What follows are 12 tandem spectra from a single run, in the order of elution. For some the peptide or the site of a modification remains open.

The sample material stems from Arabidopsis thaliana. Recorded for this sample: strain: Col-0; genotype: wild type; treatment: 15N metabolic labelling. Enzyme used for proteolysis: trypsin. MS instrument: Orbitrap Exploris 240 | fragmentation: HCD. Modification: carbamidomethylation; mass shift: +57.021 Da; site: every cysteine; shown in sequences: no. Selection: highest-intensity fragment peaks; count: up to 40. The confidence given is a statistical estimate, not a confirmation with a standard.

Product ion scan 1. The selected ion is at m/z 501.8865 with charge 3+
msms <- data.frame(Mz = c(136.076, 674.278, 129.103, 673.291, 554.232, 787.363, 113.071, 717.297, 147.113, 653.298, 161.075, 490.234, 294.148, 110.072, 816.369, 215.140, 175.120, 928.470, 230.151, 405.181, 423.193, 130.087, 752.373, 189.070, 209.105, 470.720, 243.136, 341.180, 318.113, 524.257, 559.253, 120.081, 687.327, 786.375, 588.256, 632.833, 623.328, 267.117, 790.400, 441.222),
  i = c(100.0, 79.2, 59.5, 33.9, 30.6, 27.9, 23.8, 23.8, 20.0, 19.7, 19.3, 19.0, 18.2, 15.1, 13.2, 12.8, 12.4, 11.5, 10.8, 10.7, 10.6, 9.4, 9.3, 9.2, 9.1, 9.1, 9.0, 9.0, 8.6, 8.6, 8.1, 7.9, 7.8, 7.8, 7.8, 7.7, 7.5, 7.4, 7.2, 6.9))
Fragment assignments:
m/z 147.113: y1
m/z 294.148: y2
m/z 423.193: y3
m/z 554.232: y4
m/z 717.297: y5
m/z 559.253: b5
m/z 674.278: b6
m/z 787.363: b7
m/z 129.103: y1-18
m/z 130.087: y1-17
m/z 230.151: y2-64
m/z 405.181: y3-18
m/z 490.234: y4-64
m/z 653.298: y5-64
m/z 136.076: immonium Y
Candidate: TREGN[+0.9840]DLYMEM[+15.9949]K
Conf.: 95%

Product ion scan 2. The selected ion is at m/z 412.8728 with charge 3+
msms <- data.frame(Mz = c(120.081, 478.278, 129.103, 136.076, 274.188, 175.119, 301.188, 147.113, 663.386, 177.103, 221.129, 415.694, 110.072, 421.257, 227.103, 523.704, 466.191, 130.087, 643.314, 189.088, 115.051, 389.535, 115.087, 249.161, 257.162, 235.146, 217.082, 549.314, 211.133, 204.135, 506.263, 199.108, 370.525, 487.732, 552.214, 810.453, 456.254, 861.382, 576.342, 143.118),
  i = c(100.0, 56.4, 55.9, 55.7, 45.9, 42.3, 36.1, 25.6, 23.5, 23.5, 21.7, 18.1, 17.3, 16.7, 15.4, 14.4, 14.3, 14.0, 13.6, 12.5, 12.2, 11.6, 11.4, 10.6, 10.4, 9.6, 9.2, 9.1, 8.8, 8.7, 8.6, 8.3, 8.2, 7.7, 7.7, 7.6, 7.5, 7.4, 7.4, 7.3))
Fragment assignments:
m/z 175.119: y1
m/z 506.263: y4
m/z 643.314: y5
m/z 861.382: y6
m/z 487.732: y7^2
m/z 235.146: a2
m/z 110.072: immonium H
m/z 136.076: immonium Y
Candidate: VYLW[+31.9898]HETTR
Conf.: 75%
Also possible: anything else, 25%

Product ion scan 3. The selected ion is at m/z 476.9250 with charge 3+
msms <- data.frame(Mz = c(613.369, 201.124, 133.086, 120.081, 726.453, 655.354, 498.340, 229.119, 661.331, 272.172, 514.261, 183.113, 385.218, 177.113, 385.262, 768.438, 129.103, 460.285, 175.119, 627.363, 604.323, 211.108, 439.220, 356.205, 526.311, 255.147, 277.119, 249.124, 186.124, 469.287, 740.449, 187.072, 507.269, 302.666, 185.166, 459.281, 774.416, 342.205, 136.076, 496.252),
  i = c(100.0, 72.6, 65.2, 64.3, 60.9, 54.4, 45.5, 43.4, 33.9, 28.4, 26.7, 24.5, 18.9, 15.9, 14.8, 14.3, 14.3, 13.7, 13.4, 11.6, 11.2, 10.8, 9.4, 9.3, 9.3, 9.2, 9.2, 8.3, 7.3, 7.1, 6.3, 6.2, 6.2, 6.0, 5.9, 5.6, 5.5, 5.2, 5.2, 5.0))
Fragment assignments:
m/z 175.119: y1
m/z 385.218: y3
m/z 514.261: y4
m/z 661.331: y5
m/z 774.416: y6
m/z 356.205: b3
m/z 469.287: b4
m/z 526.311: b5
m/z 655.354: b6
m/z 768.438: b7
m/z 496.252: y4-18
m/z 249.124: y4-17^2
m/z 255.147: b5-17^2
m/z 627.363: a6
m/z 120.081: immonium F
Candidate: RAQLGEIFELD[-18.0106]R
Conf.: 85%
Also possible: anything else, 15%

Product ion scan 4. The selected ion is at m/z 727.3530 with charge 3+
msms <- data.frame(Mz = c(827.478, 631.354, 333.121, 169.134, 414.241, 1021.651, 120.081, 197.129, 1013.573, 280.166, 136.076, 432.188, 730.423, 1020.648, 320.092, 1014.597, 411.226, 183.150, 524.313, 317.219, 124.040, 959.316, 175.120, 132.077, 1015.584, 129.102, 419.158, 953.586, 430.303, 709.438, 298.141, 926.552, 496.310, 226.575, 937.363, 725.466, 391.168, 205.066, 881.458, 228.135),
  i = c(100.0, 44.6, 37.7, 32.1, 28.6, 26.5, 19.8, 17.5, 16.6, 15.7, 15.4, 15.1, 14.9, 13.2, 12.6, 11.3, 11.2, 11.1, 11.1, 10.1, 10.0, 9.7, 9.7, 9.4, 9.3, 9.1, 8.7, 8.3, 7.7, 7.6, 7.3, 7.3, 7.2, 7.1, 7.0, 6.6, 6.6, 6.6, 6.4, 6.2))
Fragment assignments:
m/z 175.120: y1
m/z 631.354: y7
m/z 730.423: y8
m/z 827.478: y9
m/z 414.241: y9^2
m/z 926.552: y10
m/z 1013.573: y11
m/z 881.458: y18^2
m/z 205.066: b2
m/z 320.092: b3
m/z 419.158: b4
m/z 391.168: a4
m/z 169.134: internal VP-28
m/z 197.129: internal VP
Candidate: GM[+15.9949]DVVDMGNPLSVPVGGATLGR with a sodium ion in place of a proton (+21.982 Da) (unlocalised)
Conf.: 40%
Also possible: anything else, 60%

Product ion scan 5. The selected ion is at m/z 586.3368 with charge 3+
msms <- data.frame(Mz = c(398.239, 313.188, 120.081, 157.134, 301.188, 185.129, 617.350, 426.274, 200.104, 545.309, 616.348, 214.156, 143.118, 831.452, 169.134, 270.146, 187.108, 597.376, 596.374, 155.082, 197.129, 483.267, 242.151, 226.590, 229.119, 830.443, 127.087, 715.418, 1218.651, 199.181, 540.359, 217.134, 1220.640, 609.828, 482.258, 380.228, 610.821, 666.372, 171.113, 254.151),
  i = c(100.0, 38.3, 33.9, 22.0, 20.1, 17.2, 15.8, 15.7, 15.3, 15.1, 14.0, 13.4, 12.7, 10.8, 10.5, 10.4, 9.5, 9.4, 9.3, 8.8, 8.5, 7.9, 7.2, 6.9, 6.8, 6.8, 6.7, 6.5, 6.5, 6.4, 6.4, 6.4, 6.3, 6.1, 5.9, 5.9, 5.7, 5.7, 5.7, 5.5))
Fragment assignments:
m/z 301.188: y3
m/z 398.239: y4
m/z 545.309: y5
m/z 616.348: y6
m/z 715.418: y7
m/z 1218.651: y12
m/z 609.828: y12^2
m/z 666.372: y13^2
m/z 185.129: b2
m/z 313.188: b3
m/z 426.274: b4
m/z 596.374: b6
m/z 187.108: y2-17
m/z 380.228: y4-18
m/z 157.134: a2
m/z 127.087: internal GP-28
m/z 143.118: internal IG-28
m/z 155.082: internal GP
m/z 169.134: internal PV-28
m/z 171.113: internal IG
m/z 197.129: internal PV
m/z 200.104: internal AQ
m/z 214.156: internal QI-28
m/z 242.151: internal QI
m/z 254.151: internal GPV
m/z 120.081: immonium F
Candidate: IAQIIGPVLDVAFPPGK with a sodium ion in place of a proton (+21.982 Da); the site is not settled
Conf.: 90%

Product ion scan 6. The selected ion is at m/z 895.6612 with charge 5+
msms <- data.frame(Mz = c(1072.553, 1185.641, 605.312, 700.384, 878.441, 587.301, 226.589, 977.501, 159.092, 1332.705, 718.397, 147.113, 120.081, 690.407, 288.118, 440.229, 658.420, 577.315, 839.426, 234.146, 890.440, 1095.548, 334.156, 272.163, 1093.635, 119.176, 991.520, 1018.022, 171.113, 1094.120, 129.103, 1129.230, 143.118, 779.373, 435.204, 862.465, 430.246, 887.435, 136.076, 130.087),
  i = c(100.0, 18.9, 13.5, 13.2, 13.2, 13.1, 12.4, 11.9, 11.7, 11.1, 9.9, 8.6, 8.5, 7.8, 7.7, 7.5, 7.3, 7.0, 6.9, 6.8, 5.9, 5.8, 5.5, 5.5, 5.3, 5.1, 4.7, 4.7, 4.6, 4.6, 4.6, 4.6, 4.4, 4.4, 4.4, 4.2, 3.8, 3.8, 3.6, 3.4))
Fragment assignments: none
Candidate: none found

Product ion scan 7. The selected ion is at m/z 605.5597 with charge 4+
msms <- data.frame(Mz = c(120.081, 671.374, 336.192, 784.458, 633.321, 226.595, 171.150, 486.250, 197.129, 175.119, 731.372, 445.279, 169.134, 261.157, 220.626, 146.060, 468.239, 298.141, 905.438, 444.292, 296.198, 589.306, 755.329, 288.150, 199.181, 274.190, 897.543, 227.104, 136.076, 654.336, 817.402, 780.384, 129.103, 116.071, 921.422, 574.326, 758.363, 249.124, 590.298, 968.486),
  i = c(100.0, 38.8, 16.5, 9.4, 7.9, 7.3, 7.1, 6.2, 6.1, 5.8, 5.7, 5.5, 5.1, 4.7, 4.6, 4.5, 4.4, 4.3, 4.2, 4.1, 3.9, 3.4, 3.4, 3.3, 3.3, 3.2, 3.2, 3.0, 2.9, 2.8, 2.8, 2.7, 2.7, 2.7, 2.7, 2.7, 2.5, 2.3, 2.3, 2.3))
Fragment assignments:
m/z 175.119: y1
m/z 274.190: y2
m/z 444.292: y4
m/z 755.329: y7
m/z 288.150: b2
m/z 486.250: b4
m/z 633.321: b5
m/z 780.384: b6
m/z 468.239: b4-18
m/z 169.134: internal PV-28
m/z 197.129: internal PV
m/z 249.124: internal TF
m/z 296.198: internal PVV
m/z 120.081: immonium F
Candidate: RMPTFFETFPVVLVDGDGIVR, carrying an aluminium ion in place of three protons (+23.958 Da) at an undetermined site
Conf.: 40%
Also possible: anything else, 60%

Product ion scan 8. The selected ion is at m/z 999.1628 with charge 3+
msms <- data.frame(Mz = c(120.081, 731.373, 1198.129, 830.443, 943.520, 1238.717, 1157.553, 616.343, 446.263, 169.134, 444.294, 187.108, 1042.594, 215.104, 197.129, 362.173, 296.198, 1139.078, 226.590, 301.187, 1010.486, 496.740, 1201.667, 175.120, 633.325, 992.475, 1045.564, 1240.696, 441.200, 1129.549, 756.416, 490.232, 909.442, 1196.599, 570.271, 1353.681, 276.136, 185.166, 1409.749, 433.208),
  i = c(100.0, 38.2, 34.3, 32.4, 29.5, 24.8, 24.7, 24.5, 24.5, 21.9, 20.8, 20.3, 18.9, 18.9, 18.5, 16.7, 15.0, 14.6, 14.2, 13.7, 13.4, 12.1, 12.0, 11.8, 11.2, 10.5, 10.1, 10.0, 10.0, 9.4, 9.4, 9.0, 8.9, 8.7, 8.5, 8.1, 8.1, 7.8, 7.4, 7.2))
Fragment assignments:
m/z 446.263: y4
m/z 1409.749: y13
m/z 1139.078: y21^2
m/z 1196.599: y22^2
m/z 215.104: b2
m/z 362.173: b3
m/z 433.208: b4
m/z 490.232: b5
m/z 187.108: a2
m/z 276.136: internal FAG
m/z 441.200: internal IDPD
m/z 120.081: immonium F
Candidate: DVFAGIDPDLDAQVEFGAFQKLGDPTTK selected as M+1
Conf.: 90%

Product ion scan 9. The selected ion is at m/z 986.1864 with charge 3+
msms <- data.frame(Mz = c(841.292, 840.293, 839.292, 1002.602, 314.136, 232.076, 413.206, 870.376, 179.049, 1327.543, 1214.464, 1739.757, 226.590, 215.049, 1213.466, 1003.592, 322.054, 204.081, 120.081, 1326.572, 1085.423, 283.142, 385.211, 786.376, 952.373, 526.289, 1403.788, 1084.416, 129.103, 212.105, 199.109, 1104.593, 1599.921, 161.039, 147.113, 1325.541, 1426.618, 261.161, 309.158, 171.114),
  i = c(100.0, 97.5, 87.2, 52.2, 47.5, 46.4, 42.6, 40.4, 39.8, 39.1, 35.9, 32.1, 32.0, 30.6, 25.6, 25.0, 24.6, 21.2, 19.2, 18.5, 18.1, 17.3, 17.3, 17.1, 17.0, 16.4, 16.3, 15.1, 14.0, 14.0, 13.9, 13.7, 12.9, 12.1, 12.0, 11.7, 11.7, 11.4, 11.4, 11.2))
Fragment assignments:
m/z 147.113: y1
m/z 1002.602: y9
m/z 1403.788: y13
m/z 1599.921: y15
m/z 129.103: y1-18
m/z 120.081: immonium F
Candidate: CCPNAIVNLISNPVNSTVPIAAEVFKK selected as M+1
Conf.: 15%
Also possible: CCPNAIVN[+0.9840]LISNPVNSTVPIAAEVFKK, 15%; CCPN[+0.9840]AIVNLISNPVNSTVPIAAEVFKK, 15%; CCPNAIVNLISN[+0.9840]PVNSTVPIAAEVFKK, 10%; anything else, 45%

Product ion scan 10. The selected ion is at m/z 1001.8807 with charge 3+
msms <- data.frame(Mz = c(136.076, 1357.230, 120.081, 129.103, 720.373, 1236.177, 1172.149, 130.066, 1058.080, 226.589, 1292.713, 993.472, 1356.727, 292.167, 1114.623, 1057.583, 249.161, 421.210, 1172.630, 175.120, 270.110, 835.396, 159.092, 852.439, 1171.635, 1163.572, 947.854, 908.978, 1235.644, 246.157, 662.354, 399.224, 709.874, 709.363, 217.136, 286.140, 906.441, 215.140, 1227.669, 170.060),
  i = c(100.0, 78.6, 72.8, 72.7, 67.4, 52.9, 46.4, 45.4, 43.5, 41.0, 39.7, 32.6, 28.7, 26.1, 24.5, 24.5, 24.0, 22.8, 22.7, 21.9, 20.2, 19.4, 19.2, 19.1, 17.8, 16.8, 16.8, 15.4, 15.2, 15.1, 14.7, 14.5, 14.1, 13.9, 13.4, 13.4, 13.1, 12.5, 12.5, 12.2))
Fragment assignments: none
Candidate: not identified

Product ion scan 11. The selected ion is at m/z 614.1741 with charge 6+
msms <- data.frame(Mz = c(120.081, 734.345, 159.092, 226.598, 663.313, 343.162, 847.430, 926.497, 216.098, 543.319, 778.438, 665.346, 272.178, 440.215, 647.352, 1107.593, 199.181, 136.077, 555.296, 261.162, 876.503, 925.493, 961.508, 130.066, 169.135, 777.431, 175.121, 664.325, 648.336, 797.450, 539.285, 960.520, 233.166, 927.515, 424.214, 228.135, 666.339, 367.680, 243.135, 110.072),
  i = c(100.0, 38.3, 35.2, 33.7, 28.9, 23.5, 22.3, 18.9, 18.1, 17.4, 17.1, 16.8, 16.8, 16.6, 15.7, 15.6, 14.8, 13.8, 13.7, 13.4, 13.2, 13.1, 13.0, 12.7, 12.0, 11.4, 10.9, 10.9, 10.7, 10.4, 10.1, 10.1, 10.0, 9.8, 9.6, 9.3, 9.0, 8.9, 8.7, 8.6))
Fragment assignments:
m/z 175.121: y1
m/z 663.313: y5
m/z 734.345: y6
m/z 367.680: y6^2
m/z 847.430: y7
m/z 424.214: y7^2
m/z 960.520: y8
m/z 1107.593: y9
m/z 228.135: b3
m/z 343.162: b4
m/z 440.215: b5
m/z 539.285: b6
m/z 226.598: y3-17^2
m/z 216.098: internal TGG
m/z 233.166: internal LF-28
m/z 261.162: internal LF
m/z 110.072: immonium H
m/z 120.081: immonium F
m/z 136.077: immonium Y
m/z 159.092: immonium W
Candidate: GGLDPVTGGLWLTDIAHHHLAIAILFLIAGHMYR selected as M+1
Conf.: 90%

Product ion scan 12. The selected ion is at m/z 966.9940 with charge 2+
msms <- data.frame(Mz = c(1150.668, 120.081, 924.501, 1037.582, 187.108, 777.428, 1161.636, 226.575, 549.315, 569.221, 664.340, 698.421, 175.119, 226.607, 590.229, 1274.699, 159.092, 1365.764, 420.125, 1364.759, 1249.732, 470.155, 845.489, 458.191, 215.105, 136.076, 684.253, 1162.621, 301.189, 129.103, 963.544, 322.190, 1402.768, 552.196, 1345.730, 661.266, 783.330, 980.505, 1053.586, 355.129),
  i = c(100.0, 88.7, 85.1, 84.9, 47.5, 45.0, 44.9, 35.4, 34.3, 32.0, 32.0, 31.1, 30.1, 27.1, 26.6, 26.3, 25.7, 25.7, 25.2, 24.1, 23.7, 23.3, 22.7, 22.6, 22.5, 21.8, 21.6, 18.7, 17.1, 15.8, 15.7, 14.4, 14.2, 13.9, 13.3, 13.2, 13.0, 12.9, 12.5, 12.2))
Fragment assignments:
m/z 175.119: y1
m/z 322.190: y2
m/z 549.315: y4
m/z 664.340: y5
m/z 777.428: y6
m/z 924.501: y7
m/z 1037.582: y8
m/z 1150.668: y9
m/z 1249.732: y10
m/z 1364.759: y11
m/z 215.105: b2
m/z 458.191: b4
m/z 569.221: b5
m/z 684.253: b6
m/z 783.330: b7
m/z 552.196: b5-17
m/z 187.108: a2
m/z 355.129: internal NEQ[-17.0265]
m/z 470.155: internal NEQ[-17.0265]D
m/z 120.081: immonium F
m/z 1365.764: y11+i
Candidate: DVNEQ[-17.0265]DVLLFIDNIFR
Conf.: 70%
Also possible: DVN[-17.0265]EQDVLLFIDNIFR, 5%; anything else, 25%